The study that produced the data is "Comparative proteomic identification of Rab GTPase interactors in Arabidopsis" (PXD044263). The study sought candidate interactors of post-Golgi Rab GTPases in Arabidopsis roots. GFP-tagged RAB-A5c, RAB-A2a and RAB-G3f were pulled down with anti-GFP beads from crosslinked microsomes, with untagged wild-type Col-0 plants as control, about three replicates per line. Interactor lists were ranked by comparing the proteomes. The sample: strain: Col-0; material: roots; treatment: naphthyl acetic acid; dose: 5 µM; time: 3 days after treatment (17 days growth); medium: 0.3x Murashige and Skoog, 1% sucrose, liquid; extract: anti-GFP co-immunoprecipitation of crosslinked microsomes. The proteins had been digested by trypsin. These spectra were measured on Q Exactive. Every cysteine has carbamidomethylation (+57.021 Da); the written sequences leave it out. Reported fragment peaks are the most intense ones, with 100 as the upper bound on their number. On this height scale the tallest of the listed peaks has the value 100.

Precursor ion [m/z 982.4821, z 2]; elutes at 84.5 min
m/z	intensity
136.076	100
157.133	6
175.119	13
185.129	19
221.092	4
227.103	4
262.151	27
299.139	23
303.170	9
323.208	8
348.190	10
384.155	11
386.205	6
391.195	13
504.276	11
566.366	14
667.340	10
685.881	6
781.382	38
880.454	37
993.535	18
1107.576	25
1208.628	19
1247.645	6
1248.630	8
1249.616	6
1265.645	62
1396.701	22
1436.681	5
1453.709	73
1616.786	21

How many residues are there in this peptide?
Length: 17 residues.

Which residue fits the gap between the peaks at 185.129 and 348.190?
Gap 163.061: tyrosine (Y), residue mass 163.063.

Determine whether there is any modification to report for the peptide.
No, there is none to report.

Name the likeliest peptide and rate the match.
LAYYGMGTNLVNYLESR (prob. 0.99)

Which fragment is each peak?
imm(Y): 136.076
y13: 1453.709
y11: 1265.645
y6: 781.382
y7: 880.454
y2: 262.151
y9: 1107.576
y12: 1396.701
y14: 1616.786
b2: 185.129
y10: 1208.628
y8: 993.535
y3: 391.195
y1: 175.119
y4: 504.276
int(YYG): 384.155
b3: 348.190
y5: 667.340
y11-17: 1248.630
a2: 157.133
y11-18: 1247.645
int(GTNL): 386.205
y13-17: 1436.681
int(YG): 221.092

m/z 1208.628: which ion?
You are looking at y10 at m/z 1208.628, which corresponds to the last 10 residues (TNLVNYLESR), charge 1+.

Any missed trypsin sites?
None were missed.

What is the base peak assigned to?
m/z: 136.076 | Ion: imm(Y) | Description: the immonium ion of tyrosine